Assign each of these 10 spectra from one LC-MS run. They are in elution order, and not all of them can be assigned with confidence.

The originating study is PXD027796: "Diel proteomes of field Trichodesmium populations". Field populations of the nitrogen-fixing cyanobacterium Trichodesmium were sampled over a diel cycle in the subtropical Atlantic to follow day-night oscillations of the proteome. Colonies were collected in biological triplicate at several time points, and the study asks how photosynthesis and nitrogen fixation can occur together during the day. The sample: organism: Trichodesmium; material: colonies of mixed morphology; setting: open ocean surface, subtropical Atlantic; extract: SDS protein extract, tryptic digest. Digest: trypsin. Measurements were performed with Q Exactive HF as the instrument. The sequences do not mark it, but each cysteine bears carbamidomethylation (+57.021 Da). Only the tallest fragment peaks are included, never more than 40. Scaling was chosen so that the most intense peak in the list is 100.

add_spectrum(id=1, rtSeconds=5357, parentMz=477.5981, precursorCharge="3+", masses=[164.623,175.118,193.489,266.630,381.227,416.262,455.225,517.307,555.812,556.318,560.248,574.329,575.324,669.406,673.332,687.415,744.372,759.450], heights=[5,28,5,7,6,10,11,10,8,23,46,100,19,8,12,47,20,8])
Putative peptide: KE[Methyl]QCLALGTQLR (65%) or K[Methyl]EQCLALGTQLR (20%)
Observed mass: 1429.772 Da
Explained peaks under the best match: y1 (175.118); y3 (416.262); y4 (517.307); y5-H2O (556.318); b4 (560.248); y5 (574.329); y6-H2O (669.406); b5 (673.332); y6 (687.415); b6 (744.372)

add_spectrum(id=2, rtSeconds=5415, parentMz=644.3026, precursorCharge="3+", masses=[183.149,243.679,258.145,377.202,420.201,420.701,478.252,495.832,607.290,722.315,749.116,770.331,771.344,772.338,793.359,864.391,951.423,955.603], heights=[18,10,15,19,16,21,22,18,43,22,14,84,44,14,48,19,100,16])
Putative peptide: FKEDSYPISAADETTQ[Deamidated]K (95%)
Elemental formula: C84H127N19O33; Monoisotopic mass: 1929.8844 Da; Matched intensity: 69%; Observed mass: 1929.886 Da; Stretches of unproven order: F1-Y6, P7-I8, T15-K17
Explained peaks: y2-H2O (258.145); y3 (377.202); y4 (478.252); y5 (607.290); y6 (722.315); b6 (770.331); y7 (793.359); y8 (864.391); y9 (951.423)

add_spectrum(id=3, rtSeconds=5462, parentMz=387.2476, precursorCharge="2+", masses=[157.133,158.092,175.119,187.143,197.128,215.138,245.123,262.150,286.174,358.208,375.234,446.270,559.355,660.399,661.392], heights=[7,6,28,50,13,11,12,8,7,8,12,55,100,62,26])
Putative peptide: LTLAISR (35%) or LTLALSR (35%) or TILALSR (20%)
Observed mass: 772.481 Da
Explained peaks under the best match: y1-NH3 (158.092); y1 (175.119); a2 (187.143); b2-H2O (197.128); b2 (215.138); y2-NH3 (245.123); y2 (262.150); int(TLA) (286.174); y3-NH3 (358.208); y3 (375.234); y4 (446.270); y5 (559.355); y6 (660.399)

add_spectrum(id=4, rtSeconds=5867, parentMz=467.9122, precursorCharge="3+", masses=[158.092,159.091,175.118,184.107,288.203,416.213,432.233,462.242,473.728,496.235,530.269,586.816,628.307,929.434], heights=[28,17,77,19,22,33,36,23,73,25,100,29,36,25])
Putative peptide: QTILDRQDAWR (85%)
Elemental formula: C60H96N20O19; Monoisotopic mass: 1400.7161 Da; Matched intensity: 72%; Observed mass: 1400.715 Da; Stretches of unproven order: Q1-T2, R6-D8, A9-W10
Explained peaks: y1-NH3 (158.092); imm. W (159.091); y1 (175.118); y6 2+ (416.213); y3 (432.233); y7 2+ (473.728); y8 2+ (530.269); y9 2+ (586.816)

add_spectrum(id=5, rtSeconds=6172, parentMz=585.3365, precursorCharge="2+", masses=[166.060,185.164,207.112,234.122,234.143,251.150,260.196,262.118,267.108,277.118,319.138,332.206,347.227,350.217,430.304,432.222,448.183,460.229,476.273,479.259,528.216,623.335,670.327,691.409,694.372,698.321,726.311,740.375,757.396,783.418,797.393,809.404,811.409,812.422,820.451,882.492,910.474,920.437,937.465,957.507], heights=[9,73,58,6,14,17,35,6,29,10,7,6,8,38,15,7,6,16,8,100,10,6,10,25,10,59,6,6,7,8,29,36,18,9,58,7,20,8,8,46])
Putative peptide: unassigned
Observed mass: 1168.658 Da

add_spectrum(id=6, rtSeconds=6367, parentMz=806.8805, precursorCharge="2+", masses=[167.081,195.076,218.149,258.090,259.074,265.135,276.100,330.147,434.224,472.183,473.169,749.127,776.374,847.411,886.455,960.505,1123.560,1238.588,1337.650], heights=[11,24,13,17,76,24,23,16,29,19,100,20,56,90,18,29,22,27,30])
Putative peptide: QM[Oxidation]VDYLAN[Deamidated]NLSEAK (55%) or QM[Oxidation]VDYLANN[Deamidated]LSEAK (45%)
Observed mass: 1611.746 Da
Explained peaks under the best match: y2 (218.149); b2-H2O (258.090); b2-NH3 (259.074); b2 (276.100); y4 (434.224); b4-H2O (472.183); b4-NH3 (473.169); y7 (776.374); y8 (847.411); y9 (960.505); y10 (1123.560); y11 (1238.588); y12 (1337.650)

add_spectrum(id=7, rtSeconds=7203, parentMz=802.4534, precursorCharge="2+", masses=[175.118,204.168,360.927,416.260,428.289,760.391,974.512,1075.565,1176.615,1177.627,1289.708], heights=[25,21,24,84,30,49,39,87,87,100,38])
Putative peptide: KSVLTTTIASAD[Methyl]LGGR (25%) or KSVLTTTIASADLGGR[Methyl] (10%)
Observed mass: 1602.892 Da
Explained peaks under the best match: y1 (175.118); b4 (428.289); y8 (760.391); y10 (974.512); y11 (1075.565); y12 (1176.615); y12 isotope (1177.627); y13 (1289.708)

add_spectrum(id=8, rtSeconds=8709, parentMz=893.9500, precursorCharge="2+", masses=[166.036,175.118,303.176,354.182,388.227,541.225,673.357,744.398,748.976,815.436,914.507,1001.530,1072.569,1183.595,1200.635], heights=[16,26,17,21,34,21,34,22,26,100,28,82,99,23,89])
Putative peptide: no reliable match
Observed mass: 1785.885 Da

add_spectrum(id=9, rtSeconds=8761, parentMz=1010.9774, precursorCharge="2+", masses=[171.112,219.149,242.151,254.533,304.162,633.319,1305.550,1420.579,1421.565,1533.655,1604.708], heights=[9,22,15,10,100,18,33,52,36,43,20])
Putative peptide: no confident match
Observed mass: 2019.940 Da

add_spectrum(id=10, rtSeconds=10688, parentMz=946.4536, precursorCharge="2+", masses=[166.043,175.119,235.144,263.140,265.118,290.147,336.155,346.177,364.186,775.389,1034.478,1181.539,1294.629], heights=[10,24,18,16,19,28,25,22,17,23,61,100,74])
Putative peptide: not identified
Observed mass: 1890.893 Da